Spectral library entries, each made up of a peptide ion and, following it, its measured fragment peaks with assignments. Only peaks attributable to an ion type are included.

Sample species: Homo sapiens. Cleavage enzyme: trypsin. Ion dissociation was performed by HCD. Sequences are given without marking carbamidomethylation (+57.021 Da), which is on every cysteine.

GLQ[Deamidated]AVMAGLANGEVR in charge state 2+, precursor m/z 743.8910
(143.118,1718) "a2"
(171.113,2406) "b2"
(175.120,912) "y1"
(201.087,638) "int. Q[Deamidated]A"
(274.188,1146) "y2"
(282.145,341) "b3-18"
(299.172,839) "int. LAN"
(300.155,2241) "b3"
(343.197,360) "a4"
(371.192,3047) "b4"
(373.190,343) "int. AVMA"
(460.253,724) "y4"
(470.263,1697) "b5"
(556.283,364) "y5-18"
(574.295,1912) "y5"
(601.302,548) "b6"
(645.333,3296) "y6"
(672.343,542) "b7"
(758.417,1505) "y7"
(798.413,451) "y8-17"
(815.438,8828) "y8"
(886.475,6802) "y9"
(1017.516,10000) "y10"
(1116.583,2476) "y11"
(1187.620,1245) "y12"
Estimated confidence: secure

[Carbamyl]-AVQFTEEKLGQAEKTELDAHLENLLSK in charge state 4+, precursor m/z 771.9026
(120.080,3212) "imm F"
(129.102,10000) "y1-18"
(143.118,4199) "int. LG-28"
(147.113,3196) "y1"
(171.112,2247) "int. LG"
(214.118,5333) "b2"
(228.133,4981) "int. VQ"
(231.097,1927) "int. TE"
(234.144,5982) "y2"
(299.171,2183) "int. LGQ"
(342.176,2487) "b3"
(347.228,2261) "y3"
(357.177,1642) "int. LEN"
(477.272,2829) "y8^2"
(512.790,3595) "y9^2"
(703.397,3124) "y6"
(805.939,1473) "y14^2"
(816.480,4404) "y7"
(866.117,3539) "y23^3"
(870.461,1477) "y15^2"
(915.139,3473) "y24^3"
(953.540,2041) "y8"
(998.517,3962) "y18^2"
(1024.579,1602) "y9"
(1055.061,2592) "y19^2"
(1139.605,1511) "y10"
(1482.771,1952) "y13"
Estimated confidence: secure

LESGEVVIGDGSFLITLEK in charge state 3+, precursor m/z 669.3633
(120.082,4441) "imm F"
(147.113,1075) "y1"
(173.056,1037) "int. GD"
(215.141,3706) "a2"
(243.135,2815) "b2"
(258.146,1483) "y2-18"
(274.102,2317) "int. ESG"
(276.156,1847) "y2"
(286.141,2207) "int. GEV"
(373.173,3274) "int. SGEV"
(389.241,1744) "y3"
(403.145,884) "int. ESGE"
(490.289,8184) "y4"
(516.233,2327) "b5"
(587.304,1492) "a6"
(597.291,2102) "b6-18"
(603.374,7090) "y5"
(615.301,7070) "b6"
(686.374,1456) "a7"
(696.359,1869) "b7-18"
(714.370,6631) "b7"
(716.461,6167) "y6"
(827.451,988) "b8"
(863.526,4709) "y7"
(950.558,2043) "y8"
(1007.578,3064) "y9"
(1122.609,3066) "y10"
(1161.619,2018) "y11-18"
(1179.631,10000) "y11"
(1292.720,1914) "y12"
Estimated confidence: secure

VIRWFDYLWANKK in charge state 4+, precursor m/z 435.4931
(120.081,1036) "imm F"
(129.103,2588) "y1-18"
(136.076,6494) "imm Y"
(159.092,7344) "imm W"
(185.165,2766) "a2"
(243.146,1465) "int. NK"
(251.103,1677) "int. DY-28"
(258.125,720) "int. WA"
(275.209,1199) "y2"
(279.099,814) "int. DY"
(315.172,675) "y5-17^2"
(323.688,1511) "y5^2"
(369.262,676) "b3"
(372.225,687) "y3-17"
(380.230,775) "y6^2"
(389.252,1923) "y3"
(460.289,6270) "y4"
(461.761,667) "y7^2"
(547.298,999) "b8^2"
(605.284,3960) "int. RWFD"
(629.346,764) "y5-17"
(646.369,10000) "y5"
(759.453,1836) "y6"
(817.437,2500) "b6"
(980.500,1471) "b7"
Estimated confidence: secure